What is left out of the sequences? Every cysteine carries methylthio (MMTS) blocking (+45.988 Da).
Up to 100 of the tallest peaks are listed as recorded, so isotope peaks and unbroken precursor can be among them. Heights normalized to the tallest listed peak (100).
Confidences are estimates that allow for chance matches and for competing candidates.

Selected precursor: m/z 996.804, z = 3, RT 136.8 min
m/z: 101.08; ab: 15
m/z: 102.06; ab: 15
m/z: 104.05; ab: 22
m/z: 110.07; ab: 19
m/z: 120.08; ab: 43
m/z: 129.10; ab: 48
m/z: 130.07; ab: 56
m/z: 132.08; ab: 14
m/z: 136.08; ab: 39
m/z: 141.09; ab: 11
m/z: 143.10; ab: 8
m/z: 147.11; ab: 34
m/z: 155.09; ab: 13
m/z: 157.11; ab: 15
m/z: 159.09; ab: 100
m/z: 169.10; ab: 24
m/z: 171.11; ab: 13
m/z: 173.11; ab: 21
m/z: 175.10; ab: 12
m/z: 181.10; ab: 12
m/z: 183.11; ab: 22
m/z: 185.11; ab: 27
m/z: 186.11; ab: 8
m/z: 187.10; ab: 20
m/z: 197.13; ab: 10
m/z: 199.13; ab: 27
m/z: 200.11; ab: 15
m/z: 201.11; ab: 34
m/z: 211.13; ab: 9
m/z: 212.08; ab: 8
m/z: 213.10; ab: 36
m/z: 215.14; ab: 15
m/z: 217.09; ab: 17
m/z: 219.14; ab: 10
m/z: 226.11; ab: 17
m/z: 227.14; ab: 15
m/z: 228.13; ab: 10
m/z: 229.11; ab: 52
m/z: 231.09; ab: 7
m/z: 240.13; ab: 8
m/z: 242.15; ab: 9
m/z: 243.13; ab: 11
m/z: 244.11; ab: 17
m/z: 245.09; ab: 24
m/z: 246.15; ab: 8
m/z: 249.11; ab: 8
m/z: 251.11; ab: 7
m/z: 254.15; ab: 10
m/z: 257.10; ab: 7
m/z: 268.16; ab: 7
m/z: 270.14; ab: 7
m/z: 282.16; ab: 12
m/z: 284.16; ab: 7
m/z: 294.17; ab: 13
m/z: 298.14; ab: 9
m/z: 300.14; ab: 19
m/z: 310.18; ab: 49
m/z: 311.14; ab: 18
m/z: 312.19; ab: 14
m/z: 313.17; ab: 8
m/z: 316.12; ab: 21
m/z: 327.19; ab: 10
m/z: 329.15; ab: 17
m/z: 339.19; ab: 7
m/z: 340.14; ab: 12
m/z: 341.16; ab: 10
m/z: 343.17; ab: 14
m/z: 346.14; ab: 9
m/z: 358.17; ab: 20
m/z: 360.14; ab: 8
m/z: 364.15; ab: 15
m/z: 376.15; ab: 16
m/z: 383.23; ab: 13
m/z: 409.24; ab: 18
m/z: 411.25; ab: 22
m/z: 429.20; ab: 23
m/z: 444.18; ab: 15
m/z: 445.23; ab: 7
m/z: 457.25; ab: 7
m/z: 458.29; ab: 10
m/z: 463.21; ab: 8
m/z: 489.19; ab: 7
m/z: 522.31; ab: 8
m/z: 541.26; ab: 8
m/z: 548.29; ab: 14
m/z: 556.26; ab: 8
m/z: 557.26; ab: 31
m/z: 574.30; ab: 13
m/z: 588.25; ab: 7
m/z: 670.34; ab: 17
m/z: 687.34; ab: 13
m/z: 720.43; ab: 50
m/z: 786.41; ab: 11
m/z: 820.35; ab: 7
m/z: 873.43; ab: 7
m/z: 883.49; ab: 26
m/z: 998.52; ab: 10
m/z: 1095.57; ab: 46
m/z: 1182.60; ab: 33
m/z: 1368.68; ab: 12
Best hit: LDEAQISEFVENNMWSPDYPTLVYK, probability 99%
Elemental formula: C136H198N30O44S
Intensity explained: 36%
Bond coverage: 13 of 24
Peak assignments:
  159.09 imm(W)
  720.43 y6
  310.18 y2
  1095.57 y9
  120.08 imm(F)
  136.08 imm(Y)
  1182.60 y10
  557.26 b5
  883.49 y7
  429.20 b4
  104.05 imm(M)
  316.12 internal DEA
  358.17 b3
  409.24 y3
  670.34 b6
  102.06 imm(E)
  364.15 internal SEF
  548.29 y9 2+
  312.19 y5 2+
  687.34 internal PDYPTL
  1368.68 y11
  998.52 y8

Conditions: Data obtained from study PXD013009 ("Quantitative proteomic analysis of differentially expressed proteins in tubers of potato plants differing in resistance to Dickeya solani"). Sampled organism(s): Solanum tuberosum. Conditions of this sample: material: tuber tissue. The protease used was trypsin. The mass spectrometer was Q Exactive.